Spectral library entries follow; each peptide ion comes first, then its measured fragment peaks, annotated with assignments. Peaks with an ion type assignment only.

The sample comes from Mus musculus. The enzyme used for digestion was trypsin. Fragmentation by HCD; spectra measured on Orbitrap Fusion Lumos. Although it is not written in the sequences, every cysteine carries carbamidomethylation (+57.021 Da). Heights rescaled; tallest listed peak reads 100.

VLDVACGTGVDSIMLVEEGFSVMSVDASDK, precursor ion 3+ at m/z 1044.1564
1599.72 [26] (y15)
1500.65 [52] (y14)
1418.65 [33] (b14)
1371.62 [37] (y13)
1287.63 [36] (b13)
1269.62 [22] (b13-H2O)
1242.58 [80] (y12)
1185.55 [41] (y11)
1174.55 [30] (b12)
1087.50 [17] (b11)
1038.48 [76] (y10)
972.47 [18] (b10)
951.45 [37] (y9)
873.41 [17] (b9)
852.38 [100] (y8)
816.40 [29] (b8)
721.34 [78] (y7)
703.34 [17] (y7-H2O)
658.32 [20] (b6)
634.31 [26] (y6)
535.24 [64] (y5)
498.29 [26] (b5)
420.21 [36] (y4)
349.17 [31] (y3)
328.19 [34] (b3)
229.12 [20] (int(LD))
213.16 [29] (b2)
185.17 [26] (a2)
120.08 [40] (F immonium)
Assignment confidence: near certain, 99%

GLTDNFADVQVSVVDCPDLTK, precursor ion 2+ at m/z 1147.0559
1574.76 [19] (y14)
1460.74 [28] (y13 13C)
1459.75 [22] (y13)
1360.68 [28] (y12)
1343.65 [33] (y12-NH3)
1232.61 [46] (y11)
1133.55 [83] (y10)
1046.52 [23] (y9)
947.45 [49] (y8)
848.38 [44] (y7)
733.35 [79] (y6)
648.30 [16] (b6)
631.28 [26] (b6-NH3)
573.33 [100] (y5)
484.21 [32] (b5-NH3)
427.22 [16] (int(PDLT))
361.25 [20] (y3)
331.13 [21] (int(TDN))
272.16 [14] (b3)
248.16 [17] (y2)
171.11 [21] (b2)
147.11 [25] (y1)
143.12 [17] (a2)
129.10 [22] (y1-H2O)
Assignment confidence: near certain, 99%